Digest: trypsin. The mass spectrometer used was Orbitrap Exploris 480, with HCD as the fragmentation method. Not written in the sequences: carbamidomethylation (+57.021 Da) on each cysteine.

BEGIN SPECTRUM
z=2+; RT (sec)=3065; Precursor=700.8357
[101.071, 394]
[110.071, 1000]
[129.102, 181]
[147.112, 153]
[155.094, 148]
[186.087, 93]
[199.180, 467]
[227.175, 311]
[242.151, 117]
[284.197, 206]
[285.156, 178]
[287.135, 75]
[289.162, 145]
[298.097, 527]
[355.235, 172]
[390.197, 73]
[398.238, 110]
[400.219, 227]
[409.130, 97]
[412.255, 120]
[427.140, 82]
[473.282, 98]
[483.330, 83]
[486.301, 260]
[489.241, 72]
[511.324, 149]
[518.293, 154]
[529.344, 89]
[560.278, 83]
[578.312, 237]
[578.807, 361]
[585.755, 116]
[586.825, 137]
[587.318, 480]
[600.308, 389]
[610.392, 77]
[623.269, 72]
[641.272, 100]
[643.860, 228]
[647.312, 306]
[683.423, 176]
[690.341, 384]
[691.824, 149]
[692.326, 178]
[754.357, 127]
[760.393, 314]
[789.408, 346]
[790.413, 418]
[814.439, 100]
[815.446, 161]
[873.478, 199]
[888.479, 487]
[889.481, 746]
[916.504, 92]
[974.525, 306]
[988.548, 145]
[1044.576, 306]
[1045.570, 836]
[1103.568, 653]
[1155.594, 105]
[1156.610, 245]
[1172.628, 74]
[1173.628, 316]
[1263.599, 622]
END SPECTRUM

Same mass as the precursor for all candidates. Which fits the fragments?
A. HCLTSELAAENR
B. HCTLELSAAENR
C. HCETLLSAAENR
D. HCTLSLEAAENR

The answer is C, HCETLLSAAENR. The counts of b and y ions that match are 6 for A, 10 for B, 13 for C and 6 for D.

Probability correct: 0.99
Fragment annotation:
y2: 289.162
y4: 489.241
y5: 560.278
y6: 647.312
y7: 760.393
y8: 873.478
y9: 974.525
y10: 1103.568
y11: 1263.599
b2: 298.097
b3: 427.140
b5: 641.272
b6: 754.357
b3-H2O: 409.130
precursor-H2O^2+: 691.824
precursor-NH3^2+: 692.326
imm H: 110.071
Another precursor seems to contribute: ILQGVVVGDKNEK [z=2] - y1 147.112, b2 227.175, b3 355.235, y3 390.197, b4 412.255, b5 511.324, y4 518.293, b6 610.392, y6 690.341, y7 789.408, y8 888.479, y11 1172.628